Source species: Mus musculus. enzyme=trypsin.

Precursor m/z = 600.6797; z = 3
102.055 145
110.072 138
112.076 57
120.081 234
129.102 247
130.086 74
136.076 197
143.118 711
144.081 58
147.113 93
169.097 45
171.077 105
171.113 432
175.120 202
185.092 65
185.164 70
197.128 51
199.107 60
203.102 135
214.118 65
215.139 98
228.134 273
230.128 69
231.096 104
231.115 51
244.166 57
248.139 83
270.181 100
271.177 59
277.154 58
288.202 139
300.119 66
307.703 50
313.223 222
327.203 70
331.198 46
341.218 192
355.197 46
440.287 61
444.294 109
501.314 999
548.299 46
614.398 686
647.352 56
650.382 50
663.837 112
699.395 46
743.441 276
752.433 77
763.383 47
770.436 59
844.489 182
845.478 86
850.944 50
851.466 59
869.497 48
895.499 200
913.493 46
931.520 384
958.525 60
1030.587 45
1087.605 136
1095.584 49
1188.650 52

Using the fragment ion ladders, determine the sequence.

Precursor m/z 600.6797, charge 3+, neutral mass 1799.017 Da.

y ions in order from the C-terminus, measured from water plus a proton (19.018):
y1 175.120: +156.102 = R
y2 288.202: +113.082 = L/I
y ion 444.294: +156.092 = a gap (could be R, or G + V, in either order)
y ion 501.314: +57.020 = G
y ion 614.398: +113.084 = L/I
y ion 743.441: +129.043 = E
y ion 844.489: +101.048 = T
y ion 931.520: +87.031 = S
y ion 1030.587: +99.067 = V
y ion 1087.605: +57.018 = G
y ion 1188.650: +101.045 = T
Going from the last y ion to the whole peptide (MH+): 611.37 = an open gap

The b series is read from the N-terminus and starts from a proton (1.007):
b2 171.113: +170.106 = a gap (could be A + V, or G + L/I, in either order)
b3 228.134: +57.021 = G
b4 341.218: +113.084 = L/I
b5 440.287: +99.069 = V
b ion 770.436: +330.149 = an open gap

From b 440.287, y 1188.650 and the neutral mass: 172.09 = a gap (could be A + T, in either order)

Putting the steps together: {170.106}GLV{172.09}TGVSTELG{156.092}LR. This is not a full sequence. Leu and Ile weigh the same, so both are written L.

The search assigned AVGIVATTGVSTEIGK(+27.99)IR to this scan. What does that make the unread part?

AV accounts for the 170.106 gap (calc. 170.106).
AT accounts for the 172.09 gap (calc. 172.085).
K(+27.99) accounts for the 156.092 gap (calc. 156.090).
Peptide mass: 1799.015 Da (calculated).

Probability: 0.90
Matched peaks: y1 175.120; y2 288.202; y3 444.294; y4 501.314; y5 614.398; y5++ 307.703; y6 743.441; y7 844.489; y8 931.520; y9 1030.587; y10 1087.605; y11 1188.650; b2 171.113; b3 228.134; b4 341.218; b5 440.287; b9 770.436; y2-NH3 271.177; b9-H2O 752.433; a2 143.118; a4 313.223; TT-H2O internal 185.092; TT internal 203.102; GK(+27.99) internal 214.118; TE internal 231.096; K(+27.99)I internal 270.181; IGK(+27.99) internal 327.203; imm. E 102.055